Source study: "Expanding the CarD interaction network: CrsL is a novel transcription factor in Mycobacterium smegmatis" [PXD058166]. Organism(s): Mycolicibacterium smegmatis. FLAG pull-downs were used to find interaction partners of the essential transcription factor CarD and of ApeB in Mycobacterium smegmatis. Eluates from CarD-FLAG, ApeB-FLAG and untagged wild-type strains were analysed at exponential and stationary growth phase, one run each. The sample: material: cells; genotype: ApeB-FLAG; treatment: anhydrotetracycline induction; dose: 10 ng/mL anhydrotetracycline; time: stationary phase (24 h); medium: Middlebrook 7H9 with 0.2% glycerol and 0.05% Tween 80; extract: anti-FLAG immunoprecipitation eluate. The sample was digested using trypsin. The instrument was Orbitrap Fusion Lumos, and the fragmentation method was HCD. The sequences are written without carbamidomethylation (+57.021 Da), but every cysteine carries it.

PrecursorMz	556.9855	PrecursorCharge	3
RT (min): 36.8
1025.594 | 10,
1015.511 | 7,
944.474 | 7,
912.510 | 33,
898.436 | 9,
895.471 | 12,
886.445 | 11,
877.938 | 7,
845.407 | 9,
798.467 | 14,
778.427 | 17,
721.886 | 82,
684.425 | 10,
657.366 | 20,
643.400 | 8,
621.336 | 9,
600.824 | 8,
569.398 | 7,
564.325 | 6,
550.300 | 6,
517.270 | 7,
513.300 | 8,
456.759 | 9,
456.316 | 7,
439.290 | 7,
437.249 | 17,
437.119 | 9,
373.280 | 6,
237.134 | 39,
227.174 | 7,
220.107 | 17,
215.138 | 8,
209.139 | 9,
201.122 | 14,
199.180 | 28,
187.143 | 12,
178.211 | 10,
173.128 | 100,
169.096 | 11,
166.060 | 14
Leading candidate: IIELTNQVDALQRR
How sure: very likely
Elemental formula: C71H125N23O23 | Theoretical neutral mass: 1667.9319 Da | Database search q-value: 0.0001 | Precursor neutral mass: 1667.935 Da | Stretches of unproven order: N6-D9, A10-R14
Annotation:
1025.594 | 10 ?,
1015.511 | 7 ?,
944.474 | 7 ?,
912.510 | 33 ?,
898.436 | 9 ?,
895.471 | 12 ?,
886.445 | 11 ?,
877.938 | 7 ?,
845.407 | 9 ?,
798.467 | 14 ?,
778.427 | 17 y13(2+),
721.886 | 82 y12(2+),
684.425 | 10 ?,
657.366 | 20 y11(2+),
643.400 | 8 y5,
621.336 | 9 ?,
600.824 | 8 y10(2+),
569.398 | 7 ?,
564.325 | 6 ?,
550.300 | 6 y9(2+),
517.270 | 7 ?,
513.300 | 8 ?,
456.759 | 9 ?,
456.316 | 7 ?,
439.290 | 7 ?,
437.249 | 17 ?,
437.119 | 9 ?,
373.280 | 6 ?,
237.134 | 39 ?,
227.174 | 7 b2,
220.107 | 17 ?,
215.138 | 8 ?,
209.139 | 9 ?,
201.122 | 14 ?,
199.180 | 28 a2,
187.143 | 12 ?,
178.211 | 10 ?,
173.128 | 100 ?,
169.096 | 11 ?,
166.060 | 14 ?